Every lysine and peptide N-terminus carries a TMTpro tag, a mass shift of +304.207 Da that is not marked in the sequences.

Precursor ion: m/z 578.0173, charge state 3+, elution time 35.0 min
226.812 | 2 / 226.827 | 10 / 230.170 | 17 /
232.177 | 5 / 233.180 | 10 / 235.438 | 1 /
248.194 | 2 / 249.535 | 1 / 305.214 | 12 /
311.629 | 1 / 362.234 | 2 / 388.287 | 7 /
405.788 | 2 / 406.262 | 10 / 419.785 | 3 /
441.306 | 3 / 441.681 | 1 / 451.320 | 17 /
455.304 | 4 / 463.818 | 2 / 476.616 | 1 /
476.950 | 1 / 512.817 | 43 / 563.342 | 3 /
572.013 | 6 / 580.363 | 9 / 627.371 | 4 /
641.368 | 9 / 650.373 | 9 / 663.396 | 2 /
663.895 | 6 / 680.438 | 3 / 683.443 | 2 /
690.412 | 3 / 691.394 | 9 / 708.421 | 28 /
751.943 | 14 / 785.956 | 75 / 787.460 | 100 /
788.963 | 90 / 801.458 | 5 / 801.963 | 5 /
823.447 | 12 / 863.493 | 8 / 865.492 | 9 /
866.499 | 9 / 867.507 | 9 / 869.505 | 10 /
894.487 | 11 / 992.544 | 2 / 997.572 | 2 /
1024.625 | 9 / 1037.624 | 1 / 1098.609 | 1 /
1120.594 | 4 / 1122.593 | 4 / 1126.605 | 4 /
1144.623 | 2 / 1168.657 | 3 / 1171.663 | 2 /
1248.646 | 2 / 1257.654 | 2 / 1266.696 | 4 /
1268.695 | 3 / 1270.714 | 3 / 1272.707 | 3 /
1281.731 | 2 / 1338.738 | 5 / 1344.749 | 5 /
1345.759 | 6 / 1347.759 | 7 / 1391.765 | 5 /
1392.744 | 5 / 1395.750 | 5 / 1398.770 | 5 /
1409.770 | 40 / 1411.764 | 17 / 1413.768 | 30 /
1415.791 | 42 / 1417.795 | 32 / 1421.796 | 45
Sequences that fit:
  TKADQEK 99%
PTMs: only the fixed ones; Chemical formula: C57[13C]21H133N13[15N]6O23; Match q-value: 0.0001; Residues the ladder does not order: none
Explained peaks: 451.320 is y1 | 580.363 is y2 | 708.421 is y3 | 823.447 is y4 | 894.487 is y5 | 663.895 is y6++ | 406.262 is b1 | 419.785 is b2++ | 455.304 is b3++ | 1024.625 is b4 | 512.817 is b4++ | 1281.731 is b6 | 641.368 is b6++ | 690.412 is y3-H2O | 691.394 is y3-NH3 | 572.013 is precursor-H2O+++ | 305.214 is cleaved tag

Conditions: Digestion protease: trypsin. Spectra from Orbitrap Fusion Lumos.